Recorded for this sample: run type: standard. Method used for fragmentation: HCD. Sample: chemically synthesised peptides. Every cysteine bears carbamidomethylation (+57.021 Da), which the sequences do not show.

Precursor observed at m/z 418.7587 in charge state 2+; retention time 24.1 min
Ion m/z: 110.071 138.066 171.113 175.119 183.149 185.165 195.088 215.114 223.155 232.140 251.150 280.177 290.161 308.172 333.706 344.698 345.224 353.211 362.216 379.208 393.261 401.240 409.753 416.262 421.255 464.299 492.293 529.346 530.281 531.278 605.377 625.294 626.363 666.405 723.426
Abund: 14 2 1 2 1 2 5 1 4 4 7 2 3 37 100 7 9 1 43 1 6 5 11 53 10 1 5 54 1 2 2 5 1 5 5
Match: LGHLALGR
Certainty: 99%
Runners-up: none close
Modified residues: none; Chemical formula: C37H65N13O9; Error: +0.0 ppm; Backbone bonds with an ion: 7 of 7; Order taken from the database: none
Interpreted peaks:
mz,ion
110.071,imm. H
171.113,b2+
175.119,y1+
195.088,int GH
215.114,y2-NH3+
223.155,int HL-CO
232.140,y2+
251.150,int HL
280.177,a3+
290.161,b3-H2O+
308.172,b3+
333.706,y6++
345.224,y3+
362.216,y7++
379.208,int GHLA
393.261,a4+
409.753,prec-H2O++
416.262,y4+
421.255,b4+
464.299,a5+
492.293,b5+
529.346,y5+
605.377,b6+
666.405,y6+
723.426,y7+